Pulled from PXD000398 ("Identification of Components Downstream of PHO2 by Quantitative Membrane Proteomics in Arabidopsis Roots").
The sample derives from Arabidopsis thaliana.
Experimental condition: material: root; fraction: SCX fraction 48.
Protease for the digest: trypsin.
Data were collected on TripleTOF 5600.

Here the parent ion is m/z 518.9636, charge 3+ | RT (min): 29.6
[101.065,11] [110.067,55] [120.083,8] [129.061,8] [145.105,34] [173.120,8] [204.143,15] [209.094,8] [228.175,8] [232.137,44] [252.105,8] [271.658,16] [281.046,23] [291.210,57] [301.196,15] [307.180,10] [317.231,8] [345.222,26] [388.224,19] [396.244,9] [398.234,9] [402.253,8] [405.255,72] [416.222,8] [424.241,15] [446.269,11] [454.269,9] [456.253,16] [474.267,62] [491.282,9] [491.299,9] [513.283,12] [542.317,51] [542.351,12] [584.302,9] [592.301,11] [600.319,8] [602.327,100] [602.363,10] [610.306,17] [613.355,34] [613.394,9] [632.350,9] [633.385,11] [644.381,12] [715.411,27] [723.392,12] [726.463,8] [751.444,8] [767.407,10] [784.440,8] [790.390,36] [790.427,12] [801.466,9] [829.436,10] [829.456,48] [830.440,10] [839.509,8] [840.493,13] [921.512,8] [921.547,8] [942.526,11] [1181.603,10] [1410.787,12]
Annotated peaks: 291.210 -> y1 +K(itraq4); 405.255 -> y2 +N; 542.317 -> y3 +H; 271.658 -> y3++; 613.355 -> y4 +A; 307.180 -> y4++; 840.493 -> y6 +NI; 232.137 -> b1 +(itraq4)-S; 345.222 -> b2 +L; 474.267 -> b3 +E; 602.327 -> b4 +Q; 715.411 -> b5 +L; 829.456 -> b6 +N; 942.526 -> b7 +I; 388.224 -> y2-NH3; 456.253 -> b3-H2O; 204.143 -> a1; 317.231 -> a2; 446.269 -> a3; 513.283 -> parent-NH3+++
Sequence: (itraq4)-SLEQLNIAHNK(itraq4)
Confidence: confident
Elemental formula: C62[13C]6H115N19[15N]2O20
Mass error: -5.1 ppm
Intensity explained: 55%
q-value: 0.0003
Precursor neutral mass: 1553.869 Da
Order not fixed by the main ion series: none